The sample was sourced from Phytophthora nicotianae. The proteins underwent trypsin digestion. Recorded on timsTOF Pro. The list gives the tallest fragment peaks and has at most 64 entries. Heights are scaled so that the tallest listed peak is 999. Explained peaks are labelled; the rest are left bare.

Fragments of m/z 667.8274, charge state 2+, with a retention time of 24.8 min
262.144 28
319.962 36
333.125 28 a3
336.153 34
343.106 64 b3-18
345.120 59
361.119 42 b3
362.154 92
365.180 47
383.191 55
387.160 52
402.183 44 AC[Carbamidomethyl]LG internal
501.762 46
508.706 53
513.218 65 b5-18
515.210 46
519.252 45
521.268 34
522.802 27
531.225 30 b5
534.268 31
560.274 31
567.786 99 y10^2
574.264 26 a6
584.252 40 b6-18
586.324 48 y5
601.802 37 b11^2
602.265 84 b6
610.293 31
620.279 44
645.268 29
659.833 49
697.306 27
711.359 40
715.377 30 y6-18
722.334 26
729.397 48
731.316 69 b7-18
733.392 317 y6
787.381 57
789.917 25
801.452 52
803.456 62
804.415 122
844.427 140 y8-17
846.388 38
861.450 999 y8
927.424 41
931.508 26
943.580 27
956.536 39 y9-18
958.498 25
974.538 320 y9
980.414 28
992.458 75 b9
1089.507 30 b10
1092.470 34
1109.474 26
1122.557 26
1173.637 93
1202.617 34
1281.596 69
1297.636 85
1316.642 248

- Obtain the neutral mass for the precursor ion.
  The expression (m/z − 1.00728) × 2 evaluates to 1333.640 Da.

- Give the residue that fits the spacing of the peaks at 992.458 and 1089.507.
  That is a gap of 97.049, so it matches proline (P) (residue mass 97.053).

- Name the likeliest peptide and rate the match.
  EAC[Carbamidomethyl]LGAFDKPIN
Match probability: 99%

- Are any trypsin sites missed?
  No missed cleavages.

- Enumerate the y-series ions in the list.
  y5, y6, y8, y9 and y10.

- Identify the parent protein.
  Dihydrolipoyl dehydrogenase (L917_10500, W2L0G4), residues 503 to 514 (other genes whose proteins hold it: 3).

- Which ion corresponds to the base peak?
  m/z 861.450 is identified as y8, representing the last 8 residues (GAFDKPIN), charge 1+.